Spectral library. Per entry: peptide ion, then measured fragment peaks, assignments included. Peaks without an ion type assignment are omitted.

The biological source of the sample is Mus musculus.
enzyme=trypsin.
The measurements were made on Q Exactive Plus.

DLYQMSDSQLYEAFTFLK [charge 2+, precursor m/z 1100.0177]
292.128 ... 999 YQ internal
229.117 ... 632 b2
1548.748 ... 606 y13
508.311 ... 482 y4
201.122 ... 427 a2
1018.515 ... 400 y8
392.180 ... 389 b3
655.379 ... 382 y5
726.412 ... 375 y6
1679.773 ... 355 y14
407.265 ... 303 y3
855.460 ... 283 y7
1461.725 ... 281 y12
1346.706 ... 274 y11
520.242 ... 260 b4
1131.608 ... 222 y9
651.277 ... 214 b5
260.197 ... 193 y2
1662.767 ... 72 y14-NH3
277.151 ... 69 LY internal
249.123 ... 54 FT internal
Confidence: 0.99